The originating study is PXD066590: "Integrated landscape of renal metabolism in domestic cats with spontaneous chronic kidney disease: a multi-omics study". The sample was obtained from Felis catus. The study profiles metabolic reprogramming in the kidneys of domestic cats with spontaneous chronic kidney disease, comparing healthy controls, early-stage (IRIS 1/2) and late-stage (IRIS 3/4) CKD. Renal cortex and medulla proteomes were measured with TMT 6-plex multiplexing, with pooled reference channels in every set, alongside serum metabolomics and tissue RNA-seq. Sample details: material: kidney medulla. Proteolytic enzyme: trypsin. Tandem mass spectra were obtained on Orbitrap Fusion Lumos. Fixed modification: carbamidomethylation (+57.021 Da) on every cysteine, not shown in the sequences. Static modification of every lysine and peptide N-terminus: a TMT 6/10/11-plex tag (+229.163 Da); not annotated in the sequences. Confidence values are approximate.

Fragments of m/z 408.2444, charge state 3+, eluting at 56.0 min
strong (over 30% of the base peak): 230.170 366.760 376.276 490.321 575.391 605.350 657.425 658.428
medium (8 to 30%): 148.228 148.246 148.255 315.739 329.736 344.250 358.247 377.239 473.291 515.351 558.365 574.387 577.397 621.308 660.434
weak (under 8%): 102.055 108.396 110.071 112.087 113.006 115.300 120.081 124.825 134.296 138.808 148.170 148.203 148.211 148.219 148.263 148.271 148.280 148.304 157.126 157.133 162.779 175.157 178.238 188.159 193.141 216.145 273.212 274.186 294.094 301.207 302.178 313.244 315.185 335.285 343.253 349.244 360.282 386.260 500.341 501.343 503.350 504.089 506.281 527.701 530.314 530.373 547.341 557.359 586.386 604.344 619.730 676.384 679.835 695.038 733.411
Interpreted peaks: 376.276 y1, 547.341 y3, 377.239 b1, 490.321 b2, 605.350 b3, 676.384 b4, 733.411 b5, 473.291 y2-NH3, 530.314 y3-NH3, 349.244 a1, 120.081 imm(F), 230.170 tag ion
Possible peptides: {"FLDAGNK": 0.98}
PTMs: only the fixed ones
Formula: C50[13C]8H93N11[15N]2O15
Monoisotopic mass: 1221.7123 Da
Precursor mass error: -0.8 ppm
Backbone bonds with an ion: 6 of 6
Organism: Felis catus
Neutral mass: 1221.711 Da